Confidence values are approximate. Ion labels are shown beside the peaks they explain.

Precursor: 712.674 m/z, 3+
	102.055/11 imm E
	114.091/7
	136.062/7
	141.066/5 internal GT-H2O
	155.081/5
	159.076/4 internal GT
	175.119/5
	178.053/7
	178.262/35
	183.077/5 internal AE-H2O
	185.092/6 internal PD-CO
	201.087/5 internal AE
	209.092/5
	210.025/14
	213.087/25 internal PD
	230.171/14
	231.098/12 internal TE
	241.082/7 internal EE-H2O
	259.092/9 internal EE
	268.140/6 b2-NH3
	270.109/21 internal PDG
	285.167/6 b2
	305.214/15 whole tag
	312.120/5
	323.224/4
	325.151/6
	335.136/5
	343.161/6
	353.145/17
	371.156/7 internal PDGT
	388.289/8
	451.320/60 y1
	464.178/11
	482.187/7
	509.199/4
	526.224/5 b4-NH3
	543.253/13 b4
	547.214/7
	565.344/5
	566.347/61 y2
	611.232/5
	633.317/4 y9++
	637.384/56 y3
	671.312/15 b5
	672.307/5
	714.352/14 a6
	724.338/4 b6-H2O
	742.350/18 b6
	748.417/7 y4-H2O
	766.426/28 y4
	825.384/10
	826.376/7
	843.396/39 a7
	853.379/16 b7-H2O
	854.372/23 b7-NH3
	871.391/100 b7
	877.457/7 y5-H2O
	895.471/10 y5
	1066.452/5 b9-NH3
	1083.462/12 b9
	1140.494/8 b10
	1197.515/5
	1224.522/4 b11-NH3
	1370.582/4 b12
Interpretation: QREEQAEPDGTEEADK(tmtpro) - high
Theoretical neutral mass: 2134.9939 Da | Matched intensity: 75% | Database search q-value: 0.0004 | Source protein: Myosin-7 (Myh7, Q91Z83) | Residues: 368-383 | Neutral mass: 2135.000 Da

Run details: The sample under study is from Mus musculus. Experimental condition: material: heart. The digest was prepared with trypsin. Mass spectrometer: Orbitrap Fusion Lumos. Fragmentation method: HCD.